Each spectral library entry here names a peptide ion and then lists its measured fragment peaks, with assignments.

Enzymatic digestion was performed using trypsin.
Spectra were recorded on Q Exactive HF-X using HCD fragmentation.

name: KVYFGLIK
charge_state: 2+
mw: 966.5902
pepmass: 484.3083
masses: [102.057, 120.083, 129.104, 130.088, 132.083, 136.078, 147.115, 175.122, 183.151, 185.167, 191.120, 202.089, 213.163, 216.117, 219.116, 219.152, 259.142, 260.200, 265.122, 276.169, 293.117, 300.947, 348.161, 350.139, 402.218, 407.213, 419.246, 421.214, 481.251, 518.317, 536.257, 607.295, 674.407, 737.341, 740.444, 754.365, 785.441, 803.451, 839.512, 853.434]
heights: [3, 22, 24, 6, 4, 54, 10, 11, 4, 82, 7, 4, 31, 4, 6, 3, 3, 3, 30, 3, 12, 3, 4, 6, 7, 9, 13, 3, 3, 11, 16, 28, 41, 3, 11, 100, 3, 10, 7, 12]
label: [null, "immonium F", null, "y(1)-NH3", null, "immonium Y", "y(1)", null, null, null, null, null, null, null, null, null, null, "y(2)", null, null, null, null, null, null, null, null, null, null, null, null, null, null, null, null, "y(6)", null, null, null, "y(7)", null]
Conf.: 0.99

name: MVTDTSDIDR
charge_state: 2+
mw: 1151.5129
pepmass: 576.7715
masses: [104.055, 110.073, 120.082, 129.104, 130.088, 136.078, 147.115, 158.102, 159.093, 175.121, 203.124, 217.085, 217.136, 227.105, 231.119, 241.137, 244.168, 249.094, 258.165, 317.113, 332.168, 373.213, 403.236, 423.219, 429.224, 433.235, 433.737, 483.271, 493.259, 567.801, 605.297, 706.346, 728.403, 729.406, 779.409, 821.372, 865.461, 866.466, 922.423, 1021.493]
heights: [18, 26, 6, 17, 9, 8, 21, 25, 8, 16, 100, 7, 6, 7, 28, 10, 11, 7, 25, 7, 8, 33, 9, 11, 8, 33, 80, 9, 17, 14, 10, 25, 15, 22, 9, 17, 9, 22, 82, 8]
label: ["immonium M", null, null, null, null, null, null, null, null, "y(1)", "a(2)", null, null, null, "b(2)", null, null, null, null, null, "b(3)", null, "y(3)", null, null, null, null, null, null, null, "y(5)", "y(6)", null, null, null, "y(7)", null, null, "y(8)", "y(9)"]
Conf.: 0.99

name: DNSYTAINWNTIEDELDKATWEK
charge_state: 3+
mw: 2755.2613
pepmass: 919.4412
masses: [136.078, 147.114, 159.094, 185.058, 202.085, 205.102, 212.069, 230.080, 276.158, 289.118, 299.102, 300.926, 301.133, 317.113, 331.111, 435.156, 462.168, 462.241, 563.298, 577.279, 634.326, 690.366, 691.368, 762.422, 787.880, 921.463, 939.463, 996.482, 996.984, 1053.026, 1053.529, 1088.545, 1089.045, 1139.079, 1139.571, 1221.102, 1234.610, 1264.611, 1363.653, 1394.655]
heights: [17, 12, 11, 12, 12, 14, 14, 68, 14, 12, 62, 15, 13, 42, 31, 14, 14, 14, 12, 19, 11, 11, 12, 13, 11, 100, 19, 32, 54, 24, 35, 20, 32, 28, 55, 16, 12, 14, 19, 12]
label: ["immonium Y", "y(1)", "immonium W", null, "a(2)", null, "b(2)-H2O", "b(2)", "y(2)", "a(3)", "b(3)-H2O", null, "internal NW", "b(3)", null, null, "b(4)-H2O", "y(3)", null, null, "y(5)", null, null, "y(6)", null, null, "y(15)++", "y(16)++", "y(16)++ 13C", "y(17)++", "y(17)++ 13C", "y(18)++", "y(18)++ 13C", "y(19)++", "y(19)++ 13C", null, "y(10)", null, "y(11)", null]
Conf.: 0.99

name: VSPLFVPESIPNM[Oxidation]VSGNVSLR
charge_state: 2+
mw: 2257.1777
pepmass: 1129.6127
masses: [133.088, 175.121, 183.151, 211.147, 266.154, 284.164, 298.180, 314.139, 358.217, 369.256, 375.241, 397.250, 409.214, 427.228, 429.292, 445.250, 457.286, 499.298, 509.282, 516.325, 526.307, 544.319, 556.358, 595.309, 598.370, 615.393, 625.379, 643.389, 645.382, 732.410, 808.420, 858.450, 1125.617, 1189.613, 1253.740, 1302.698, 1389.729, 1551.835, 1615.830, 1714.892]
heights: [7, 6, 15, 30, 8, 7, 13, 6, 58, 8, 13, 17, 7, 10, 22, 21, 36, 7, 9, 17, 15, 85, 10, 7, 10, 16, 18, 63, 8, 9, 22, 6, 25, 70, 6, 6, 8, 47, 100, 9]
label: [null, "y(1)", "internal PL-CO", "internal PL", "b(3)-H2O", "b(3)", "internal SPL", "internal PES", "y(3)-NH3", "a(4)", "y(3)", "b(4)", null, null, null, "internal SPLF", "y(4)-NH3", null, null, "a(5)", "b(5)-H2O", "b(5)", null, "y(11)++", null, "a(6)", "b(6)-H2O", "b(6)", "y(6)", "y(7)", "y(15)++", null, "y(11)-CH4SO", "y(11)", null, "y(12)", "y(13)", "y(15)-CH4SO", "y(15)", "y(16)"]
Conf.: 0.99

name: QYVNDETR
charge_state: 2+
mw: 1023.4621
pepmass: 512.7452
masses: [101.072, 110.073, 115.088, 129.104, 136.064, 136.077, 143.083, 156.079, 158.095, 169.098, 175.121, 202.088, 214.122, 235.148, 246.127, 247.110, 264.138, 274.121, 276.170, 292.133, 300.940, 346.179, 373.191, 374.175, 405.214, 417.282, 420.208, 487.235, 495.227, 503.739, 520.243, 602.262, 617.260, 634.287, 645.256, 716.332, 731.305, 733.356, 744.330, 896.422]
heights: [5, 11, 5, 6, 5, 14, 4, 6, 4, 4, 14, 4, 5, 4, 38, 41, 25, 21, 39, 8, 16, 7, 6, 4, 26, 5, 5, 4, 7, 100, 22, 9, 19, 88, 9, 7, 7, 75, 4, 10]
label: ["a(1)", null, null, null, null, "immonium Y", null, null, "y(1)-NH3", null, "y(1)", null, "internal VN", null, null, null, "a(2)", "b(2)-H2O", "y(2)", "b(2)", null, null, "b(3)-H2O", "b(3)-NH3", "y(3)", null, null, "b(4)-H2O", null, "parent-H2O++", "y(4)", "b(5)-H2O", "y(5)-NH3", "y(5)", null, "y(6)-NH3", "b(6)-H2O", "y(6)", null, "y(7)"]
Conf.: 0.99